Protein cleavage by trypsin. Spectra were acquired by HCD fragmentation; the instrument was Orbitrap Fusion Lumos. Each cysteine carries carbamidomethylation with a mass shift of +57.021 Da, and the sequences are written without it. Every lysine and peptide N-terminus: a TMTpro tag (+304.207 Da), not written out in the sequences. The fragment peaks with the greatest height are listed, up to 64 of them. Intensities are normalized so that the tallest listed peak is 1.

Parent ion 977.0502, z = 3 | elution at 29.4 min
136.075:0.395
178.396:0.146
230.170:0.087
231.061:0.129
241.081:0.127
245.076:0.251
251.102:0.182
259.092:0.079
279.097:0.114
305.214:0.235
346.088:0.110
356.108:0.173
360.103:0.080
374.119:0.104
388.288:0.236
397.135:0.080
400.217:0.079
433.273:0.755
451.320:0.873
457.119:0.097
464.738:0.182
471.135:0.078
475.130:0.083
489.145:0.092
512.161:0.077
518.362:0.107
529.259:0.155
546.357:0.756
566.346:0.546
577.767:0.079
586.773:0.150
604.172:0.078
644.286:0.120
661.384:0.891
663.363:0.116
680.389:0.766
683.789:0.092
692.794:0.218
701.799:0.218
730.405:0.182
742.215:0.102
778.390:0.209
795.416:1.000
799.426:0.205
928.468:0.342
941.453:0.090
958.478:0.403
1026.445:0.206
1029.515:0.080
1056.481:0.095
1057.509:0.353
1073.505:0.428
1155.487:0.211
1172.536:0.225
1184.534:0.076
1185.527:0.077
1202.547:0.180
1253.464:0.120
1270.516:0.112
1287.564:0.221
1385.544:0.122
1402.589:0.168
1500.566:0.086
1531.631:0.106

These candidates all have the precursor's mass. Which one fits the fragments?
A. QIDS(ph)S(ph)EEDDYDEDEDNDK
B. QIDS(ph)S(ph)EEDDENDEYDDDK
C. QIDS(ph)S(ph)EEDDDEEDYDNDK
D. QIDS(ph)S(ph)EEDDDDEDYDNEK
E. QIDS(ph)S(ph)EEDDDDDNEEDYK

C (QIDS(ph)S(ph)EEDDDEEDYDNDK). Matched b and y ion counts: 8 for A, 6 for B, 11 for C, 5 for D and 5 for E.

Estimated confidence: 99%
Annotation: 136.075 is Imm-Y, 231.061 is internal DD, 241.081 is internal EE-H2O, 245.076 is internal ED, 251.102 is internal DY-CO, 259.092 is internal EE, 279.097 is internal DY, 305.214 is intact tag, 346.088 is internal DDD, 356.108 is internal EED-H2O, 360.103 is internal EDD, 374.119 is internal EED, 433.273 is b(1), 451.320 is y(1), 475.130 is internal EDDD, 489.145 is internal EEDD, 518.362 is a(2), 546.357 is b(2), 566.346 is y(2), 661.384 is b(3), 663.363 is y(3)-NH3, 680.389 is y(3), 730.405 is b(4)-H3PO4, 778.390 is y(4)-NH3, 795.416 is y(4), 941.453 is y(5)-NH3, 958.478 is y(5), 1026.445 is b(6)-H3PO4, 1056.481 is y(6)-NH3, 1073.505 is y(6), 1155.487 is b(7)-H3PO4, 1184.534 is y(7)-H2O, 1185.527 is y(7)-NH3, 1202.547 is y(7), 1253.464 is b(7), 1270.516 is b(8)-H3PO4, 1385.544 is b(9)-H3PO4, 1500.566 is b(10)-H3PO4